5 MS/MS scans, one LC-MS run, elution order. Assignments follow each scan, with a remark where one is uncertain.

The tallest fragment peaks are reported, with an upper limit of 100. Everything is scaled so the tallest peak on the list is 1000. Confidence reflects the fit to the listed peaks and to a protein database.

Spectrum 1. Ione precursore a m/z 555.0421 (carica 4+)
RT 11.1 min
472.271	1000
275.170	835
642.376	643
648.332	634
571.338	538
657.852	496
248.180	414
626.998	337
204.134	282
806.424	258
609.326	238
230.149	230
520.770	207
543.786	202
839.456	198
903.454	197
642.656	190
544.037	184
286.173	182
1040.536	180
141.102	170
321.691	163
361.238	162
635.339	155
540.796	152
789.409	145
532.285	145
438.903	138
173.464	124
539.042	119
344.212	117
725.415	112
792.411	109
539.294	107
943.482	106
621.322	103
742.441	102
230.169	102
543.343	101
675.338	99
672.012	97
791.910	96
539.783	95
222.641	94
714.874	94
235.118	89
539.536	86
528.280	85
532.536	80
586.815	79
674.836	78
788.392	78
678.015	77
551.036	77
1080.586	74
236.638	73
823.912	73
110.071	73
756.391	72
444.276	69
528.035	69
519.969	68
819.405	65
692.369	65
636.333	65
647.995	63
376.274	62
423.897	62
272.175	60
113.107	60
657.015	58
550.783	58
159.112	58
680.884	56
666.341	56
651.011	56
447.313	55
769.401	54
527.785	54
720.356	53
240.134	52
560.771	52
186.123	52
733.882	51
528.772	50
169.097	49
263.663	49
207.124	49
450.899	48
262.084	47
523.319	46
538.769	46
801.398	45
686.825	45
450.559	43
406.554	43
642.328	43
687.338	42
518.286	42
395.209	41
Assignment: [TMT6plex]-NQVAM[Oxidation]NPHNTVFD[Carbamidomethyl]AK[TMT6plex] (uncertain, 40%); or [TMT6plex]-NQVAM[Oxidation]NPH[Carbamidomethyl]NTVFDAK[TMT6plex] (outside chance, 30%)
Interpreted peaks (first sequence):
m/z 110.071: Imm-H
m/z 230.169: whole tag
m/z 344.212: b(1)
m/z 376.274: y(1)
m/z 406.554: y(8) 3+
m/z 438.903: y(9) 3+
m/z 444.276: a(2)
m/z 447.313: y(2)
m/z 472.271: b(2)
m/z 532.285: y(7)-NH3 2+
m/z 539.042: prec-CH4SO 4+
m/z 539.294: prec-CH4SO 4+ M+1
m/z 540.796: y(7) 2+
m/z 543.343: a(3)
m/z 550.783: prec-NH3 4+
m/z 551.036: prec-NH3 4+ M+1
m/z 560.771: b(8)-NH3 2+
m/z 571.338: b(3)
m/z 609.326: y(8) 2+
m/z 642.376: b(4)
m/z 657.852: y(9) 2+
m/z 714.874: y(10) 2+
m/z 725.415: b(5)-CH4SO
m/z 756.391: y(11)-CH4SO 2+
m/z 788.392: y(11) 2+
m/z 789.409: b(5)
m/z 791.910: y(12)-CH4SO 2+
m/z 792.411: y(12)-CH4SO 2+ M+1
m/z 823.912: y(12) 2+
m/z 839.456: b(6)-CH4SO
m/z 903.454: b(6)
m/z 1080.586: y(7)

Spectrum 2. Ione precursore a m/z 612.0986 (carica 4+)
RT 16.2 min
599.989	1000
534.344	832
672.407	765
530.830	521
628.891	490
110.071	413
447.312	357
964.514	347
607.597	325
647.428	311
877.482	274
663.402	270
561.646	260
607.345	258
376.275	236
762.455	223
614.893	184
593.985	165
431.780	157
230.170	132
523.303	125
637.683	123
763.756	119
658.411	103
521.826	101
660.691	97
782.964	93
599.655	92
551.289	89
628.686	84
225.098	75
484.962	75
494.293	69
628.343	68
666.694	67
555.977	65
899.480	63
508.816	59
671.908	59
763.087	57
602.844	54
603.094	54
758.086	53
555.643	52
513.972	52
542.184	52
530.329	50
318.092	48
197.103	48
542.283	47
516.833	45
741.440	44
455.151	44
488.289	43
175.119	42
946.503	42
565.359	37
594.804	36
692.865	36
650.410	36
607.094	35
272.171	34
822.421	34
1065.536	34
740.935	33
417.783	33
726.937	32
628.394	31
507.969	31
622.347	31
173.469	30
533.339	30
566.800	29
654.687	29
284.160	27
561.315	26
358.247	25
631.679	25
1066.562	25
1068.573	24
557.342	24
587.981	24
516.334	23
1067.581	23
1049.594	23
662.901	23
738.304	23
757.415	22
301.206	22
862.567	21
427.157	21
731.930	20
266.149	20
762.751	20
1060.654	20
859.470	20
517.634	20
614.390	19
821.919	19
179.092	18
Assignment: [TMT6plex]-AGK[TMT6plex]FPTPVSHSDDLSAK[TMT6plex] as its M+1 isotope (secure, 99%)
Matched intensity: 76%
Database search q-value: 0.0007
Protein match: Ribosomal protein (CTHT_0023560, G0S4Z9)
Interpreted peaks:
m/z 110.071: Imm-H
m/z 197.103: int(SH-CO)
m/z 225.098: int(SH)
m/z 230.170: whole tag
m/z 266.149: int(PVS-H2O)
m/z 284.160: int(PVS)
m/z 301.206: b(1)
m/z 318.092: int(SDD)
m/z 358.247: b(3) 2+
m/z 376.275: y(1)
m/z 427.157: int(SHSD)
m/z 431.780: b(4) 2+
m/z 447.312: y(2)
m/z 455.151: int(HSDD)
m/z 494.293: b(10) 3+
m/z 516.334: y(3)-H2O
m/z 521.826: b(6)-H2O 2+
m/z 523.303: b(11) 3+
m/z 530.830: b(6) 2+
m/z 534.344: y(3)
m/z 542.283: y(8)-H2O 2+
m/z 551.289: y(8) 2+
m/z 561.646: b(12) 3+
m/z 594.804: y(9) 2+
m/z 599.989: b(13) 3+
m/z 607.345: prec-H2O 4+
m/z 607.597: prec-NH3 4+
m/z 628.891: b(8) 2+
m/z 637.683: b(14) 3+
m/z 647.428: y(4)
m/z 663.402: b(9)-H2O 2+
m/z 666.694: b(15) 3+
m/z 672.407: b(9) 2+
m/z 692.865: y(11) 2+
m/z 731.930: b(10)-H2O 2+
m/z 740.935: b(10) 2+
m/z 741.440: b(10) 2+ M+1
m/z 762.455: y(5)
m/z 859.470: y(6)-H2O
m/z 877.482: y(6)
m/z 899.480: b(13) 2+
m/z 946.503: y(7)-H2O
m/z 964.514: y(7)
m/z 1060.654: b(6)

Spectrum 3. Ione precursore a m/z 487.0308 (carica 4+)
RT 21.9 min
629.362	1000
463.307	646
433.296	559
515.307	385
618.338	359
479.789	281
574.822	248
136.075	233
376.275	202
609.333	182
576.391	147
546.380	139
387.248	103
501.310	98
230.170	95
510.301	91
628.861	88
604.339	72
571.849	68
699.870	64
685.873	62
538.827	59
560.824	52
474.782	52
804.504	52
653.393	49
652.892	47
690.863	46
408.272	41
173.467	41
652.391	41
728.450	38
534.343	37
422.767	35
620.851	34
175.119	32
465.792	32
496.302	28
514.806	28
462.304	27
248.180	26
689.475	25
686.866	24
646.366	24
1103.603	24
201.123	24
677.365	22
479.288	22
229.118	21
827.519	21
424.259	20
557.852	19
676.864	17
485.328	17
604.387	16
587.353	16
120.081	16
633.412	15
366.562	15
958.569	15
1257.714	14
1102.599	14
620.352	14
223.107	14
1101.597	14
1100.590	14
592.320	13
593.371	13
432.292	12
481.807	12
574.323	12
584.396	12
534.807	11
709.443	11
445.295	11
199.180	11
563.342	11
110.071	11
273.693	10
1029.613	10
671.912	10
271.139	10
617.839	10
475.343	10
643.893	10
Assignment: [TMT6plex]-MK[TMT6plex]ETAESYLGK[TMT6plex] as its M+1 isotope (secure, 99%)
Matched intensity: 35%
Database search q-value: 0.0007
Protein match: Endoplasmic reticulum chaperone BiP (CTHT_0044200, G0S916)
Interpreted peaks:
m/z 136.075: Imm-Y
m/z 230.170: whole tag
m/z 273.693: y(3) 2+
m/z 376.275: y(1)
m/z 424.259: b(3) 2+
m/z 433.296: y(2)
m/z 474.782: b(4) 2+
m/z 510.301: b(5) 2+
m/z 546.380: y(3)
m/z 574.822: b(6) 2+
m/z 609.333: b(7)-H2O 2+
m/z 618.338: b(7) 2+
m/z 690.863: b(8)-H2O 2+
m/z 699.870: b(8) 2+
m/z 709.443: y(4)

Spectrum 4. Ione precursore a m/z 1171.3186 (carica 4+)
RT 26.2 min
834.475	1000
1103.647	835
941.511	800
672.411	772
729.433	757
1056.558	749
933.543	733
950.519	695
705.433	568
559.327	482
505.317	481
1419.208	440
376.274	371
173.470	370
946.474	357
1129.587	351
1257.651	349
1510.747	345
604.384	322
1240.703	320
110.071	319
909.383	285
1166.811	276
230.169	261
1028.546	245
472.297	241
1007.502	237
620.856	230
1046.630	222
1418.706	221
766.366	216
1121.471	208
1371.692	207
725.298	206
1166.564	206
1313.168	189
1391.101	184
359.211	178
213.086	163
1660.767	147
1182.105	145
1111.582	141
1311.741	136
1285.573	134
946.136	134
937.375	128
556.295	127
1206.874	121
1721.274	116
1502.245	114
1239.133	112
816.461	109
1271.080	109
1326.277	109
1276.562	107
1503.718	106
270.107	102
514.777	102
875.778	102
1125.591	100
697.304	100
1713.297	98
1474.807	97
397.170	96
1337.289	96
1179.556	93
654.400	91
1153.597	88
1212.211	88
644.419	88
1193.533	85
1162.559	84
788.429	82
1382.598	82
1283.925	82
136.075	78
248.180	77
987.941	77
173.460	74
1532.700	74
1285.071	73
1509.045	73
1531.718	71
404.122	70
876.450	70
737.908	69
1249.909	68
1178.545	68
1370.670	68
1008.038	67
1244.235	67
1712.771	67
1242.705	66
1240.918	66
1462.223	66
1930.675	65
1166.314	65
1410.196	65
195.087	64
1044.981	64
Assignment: [TMT6plex]-ELSLGPDSTQNC[Carbamidomethyl]EPSPDFNGGHPDPNLTYAHGLVETVEK[TMT6plex] as its M+2 isotope (secure, 98%)
Matched intensity: 80%
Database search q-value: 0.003
Protein match: Phosphoglucomutase (CTHT_0010310, G0S0K2)
Interpreted peaks:
m/z 110.071: Imm-H
m/z 136.075: Imm-Y
m/z 195.087: int(GH)
m/z 213.086: int(PD)
m/z 230.169: whole tag
m/z 270.107: int(GPD)
m/z 359.211: b(1)
m/z 376.274: y(1)
m/z 397.170: int(PSPD)
m/z 404.122: int(NC[Carbamidomethyl]E)
m/z 472.297: b(2)
m/z 505.317: y(2)
m/z 559.327: b(3)
m/z 604.384: y(3)
m/z 620.856: y(9) 2+
m/z 644.419: a(4)
m/z 654.400: b(4)-H2O
m/z 672.411: b(4)
m/z 705.433: y(4)
m/z 729.433: b(5)
m/z 737.908: y(11) 2+
m/z 788.429: y(12) 2+
m/z 816.461: y(5)-H2O
m/z 834.475: y(5)
m/z 933.543: y(6)
m/z 941.511: b(7)
m/z 946.136: y(24) 3+
m/z 946.474: y(24) 3+ M+1
m/z 950.519: y(15) 2+
m/z 1007.502: y(26) 3+
m/z 1008.038: y(16) 2+
m/z 1028.546: b(8)
m/z 1046.630: y(7)
m/z 1056.558: y(17) 2+
m/z 1103.647: y(8)
m/z 1111.582: b(9)-H2O
m/z 1129.587: b(9)
m/z 1153.597: y(19) 2+
m/z 1166.314: prec-H2O 4+
m/z 1166.564: prec-NH3 4+
m/z 1166.811: prec-NH3 4+ M+1
m/z 1182.105: y(20) 2+
m/z 1212.211: b(32) 3+
m/z 1239.133: y(21) 2+
m/z 1240.703: y(9)
m/z 1249.909: b(33) 3+
m/z 1257.651: b(10)
m/z 1276.562: b(22)-NH3 2+
m/z 1285.071: b(22) 2+
m/z 1285.573: b(22) 2+ M+1
m/z 1311.741: y(10)
m/z 1371.692: b(11)
m/z 1382.598: b(24)-NH3 2+
m/z 1391.101: b(24) 2+
m/z 1410.196: y(24)-NH3 2+
m/z 1418.706: y(24) 2+
m/z 1419.208: y(24) 2+ M+1
m/z 1462.223: y(25) 2+
m/z 1474.807: y(11)
m/z 1502.245: y(26)-NH3 2+
m/z 1503.718: a(12)
m/z 1510.747: y(26) 2+
m/z 1531.718: b(12)
m/z 1660.767: b(13)

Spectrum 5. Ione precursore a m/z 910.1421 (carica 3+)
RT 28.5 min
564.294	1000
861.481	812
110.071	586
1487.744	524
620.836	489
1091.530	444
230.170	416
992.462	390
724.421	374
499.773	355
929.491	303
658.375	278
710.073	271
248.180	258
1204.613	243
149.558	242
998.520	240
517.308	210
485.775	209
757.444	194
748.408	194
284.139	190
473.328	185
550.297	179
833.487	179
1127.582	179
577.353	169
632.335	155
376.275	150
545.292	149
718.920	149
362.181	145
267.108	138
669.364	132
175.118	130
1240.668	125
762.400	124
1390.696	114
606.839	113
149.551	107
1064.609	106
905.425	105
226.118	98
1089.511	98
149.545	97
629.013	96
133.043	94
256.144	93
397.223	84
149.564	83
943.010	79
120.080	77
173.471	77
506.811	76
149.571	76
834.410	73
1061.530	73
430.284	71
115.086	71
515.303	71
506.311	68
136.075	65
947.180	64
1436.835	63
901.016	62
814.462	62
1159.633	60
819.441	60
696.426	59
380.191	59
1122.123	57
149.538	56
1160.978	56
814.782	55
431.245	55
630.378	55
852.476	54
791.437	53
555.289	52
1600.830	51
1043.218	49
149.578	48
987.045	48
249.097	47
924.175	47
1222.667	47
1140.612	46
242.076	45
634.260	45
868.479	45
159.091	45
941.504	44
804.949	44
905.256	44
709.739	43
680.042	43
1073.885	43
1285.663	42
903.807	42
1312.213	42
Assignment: [TMT6plex]-TVFFHHELPWIVSASDDQTIR as its M+1 isotope (secure, 99%)
Matched intensity: 58%
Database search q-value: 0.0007
Protein match: Coatomer subunit alpha (CTHT_0049000, G0SB59)
Interpreted peaks:
m/z 110.071: Imm-H
m/z 120.080: Imm-F
m/z 159.091: Imm-W
m/z 175.118: y(1)
m/z 230.170: whole tag
m/z 249.097: int(HE-H2O)
m/z 256.144: int(PW-CO)
m/z 267.108: int(HE)
m/z 284.139: int(PW)
m/z 362.181: int(HEL-H2O)
m/z 380.191: int(HEL)
m/z 397.223: int(LPW)
m/z 430.284: b(2)
m/z 431.245: b(5) 2+
m/z 499.773: b(6) 2+
m/z 517.308: y(4)
m/z 555.289: b(7)-H2O 2+
m/z 564.294: b(7) 2+
m/z 577.353: b(3)
m/z 620.836: b(8) 2+
m/z 632.335: y(5)
m/z 669.364: b(9) 2+
m/z 696.426: a(4)
m/z 724.421: b(4)
m/z 762.400: b(10) 2+
m/z 833.487: a(5)
m/z 861.481: b(5)
m/z 868.479: b(12) 2+
m/z 903.807: prec-H2O 3+
m/z 905.425: y(8)
m/z 992.462: y(9)
m/z 1091.530: y(10)
m/z 1127.582: b(7)
m/z 1204.613: y(11)
m/z 1240.668: b(8)
m/z 1390.696: y(12)
m/z 1487.744: y(13)
m/z 1600.830: y(14)

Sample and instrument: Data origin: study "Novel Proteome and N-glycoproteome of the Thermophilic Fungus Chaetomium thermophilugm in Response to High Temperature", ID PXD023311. The sample was sourced from Thermochaetoides thermophila. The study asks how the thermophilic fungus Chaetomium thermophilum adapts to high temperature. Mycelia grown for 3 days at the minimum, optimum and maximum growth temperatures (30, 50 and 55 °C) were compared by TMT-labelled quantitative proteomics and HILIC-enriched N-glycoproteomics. Experimental condition: strain: CGMCC 3.17990; material: mycelium; medium: CCM medium; time: 3 days growth; temperature: 30, 50 and 55 °C mixed in one TMT set; fraction: 10. Peptides were generated by digestion with trypsin. The measurements used Q Exactive Plus as the mass spectrometer and HCD for fragmentation.